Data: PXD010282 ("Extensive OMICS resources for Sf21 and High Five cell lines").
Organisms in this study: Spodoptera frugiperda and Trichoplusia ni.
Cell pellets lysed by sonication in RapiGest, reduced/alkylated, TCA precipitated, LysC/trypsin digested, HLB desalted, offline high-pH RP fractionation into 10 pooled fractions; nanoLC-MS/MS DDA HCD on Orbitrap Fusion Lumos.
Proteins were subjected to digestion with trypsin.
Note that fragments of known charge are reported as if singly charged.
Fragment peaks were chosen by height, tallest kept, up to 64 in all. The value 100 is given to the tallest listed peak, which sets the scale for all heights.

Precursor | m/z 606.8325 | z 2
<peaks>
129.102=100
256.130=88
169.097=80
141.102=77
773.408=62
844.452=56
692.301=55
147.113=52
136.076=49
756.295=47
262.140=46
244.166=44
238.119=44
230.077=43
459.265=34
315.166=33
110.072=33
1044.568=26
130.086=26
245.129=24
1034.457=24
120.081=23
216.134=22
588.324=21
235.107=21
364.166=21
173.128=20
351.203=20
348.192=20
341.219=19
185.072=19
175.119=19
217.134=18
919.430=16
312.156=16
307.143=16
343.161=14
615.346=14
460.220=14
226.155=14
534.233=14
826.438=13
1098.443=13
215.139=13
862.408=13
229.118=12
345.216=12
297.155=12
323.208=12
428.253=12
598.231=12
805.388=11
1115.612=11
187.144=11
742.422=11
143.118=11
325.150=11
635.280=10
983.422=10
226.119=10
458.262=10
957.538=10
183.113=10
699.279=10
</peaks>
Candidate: PASIAGTGVNTPK
Probability correct: 0.99
Runners-up: none
Explained intensity: 48%
Bond coverage: 9 of 12
Source protein: MAP7 domain-containing protein 1 isoform X1 (LOC118278271, A0A9R0DHD3)
Protein's organism: Spodoptera frugiperda
Order not fixed by the main ion series: G6-T7, G8-N10
Assigned peaks:
y1-H2O 129.102
y1-NH3 130.086
a2 141.102
y1 147.113
b2 169.097
y2-H2O 226.155
b3-H2O 238.119
y2 244.166
b3 256.130
int VNT-H2O 297.155
int VNT 315.166
y3 345.216
b4-H2O 351.203
y6 615.346
y8 773.408
y9-H2O 826.438
y9 844.452
y10 957.538
y11 1044.568
y12 1115.612